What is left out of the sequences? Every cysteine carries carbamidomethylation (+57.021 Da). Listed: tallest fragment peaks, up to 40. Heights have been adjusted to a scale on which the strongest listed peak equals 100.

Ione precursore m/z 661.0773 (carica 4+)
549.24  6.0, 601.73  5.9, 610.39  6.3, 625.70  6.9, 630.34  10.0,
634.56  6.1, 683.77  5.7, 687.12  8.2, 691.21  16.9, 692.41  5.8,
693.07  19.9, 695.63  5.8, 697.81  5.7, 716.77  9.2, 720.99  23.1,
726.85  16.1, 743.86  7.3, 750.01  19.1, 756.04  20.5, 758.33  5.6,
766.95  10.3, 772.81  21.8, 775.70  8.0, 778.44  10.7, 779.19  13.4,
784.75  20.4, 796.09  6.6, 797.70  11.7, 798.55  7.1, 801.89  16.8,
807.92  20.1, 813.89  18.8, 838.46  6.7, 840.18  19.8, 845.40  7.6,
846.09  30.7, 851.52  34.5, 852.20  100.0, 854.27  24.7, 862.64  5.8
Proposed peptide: DLFWRMPFHEAYLKQLTSSSNA (prob. 90%)
Mods: none; Explained intensity: 13%; Backbone bonds with an ion: 3 of 21; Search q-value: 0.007; Organism: Schizosaccharomyces pombe; Measured neutral mass: 2640.280 Da; Residues whose order the peaks leave open: D1-Y12, K14-N21
Annotation: y6-NH3 at 549.24; b12^2+ at 797.70; b21^3+ at 851.52; b13^2+ at 854.27

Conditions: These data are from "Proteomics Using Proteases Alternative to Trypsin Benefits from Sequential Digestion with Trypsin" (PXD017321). Species: Schizosaccharomyces pombe OY26. Experimental condition: strain: oy26; material: whole cell lysate; extract: in-gel digest with AspN. Cleaved with Asp-N. Setup: LTQ Orbitrap Elite, CID. Expect fragment mass errors of up to 0.5 m/z.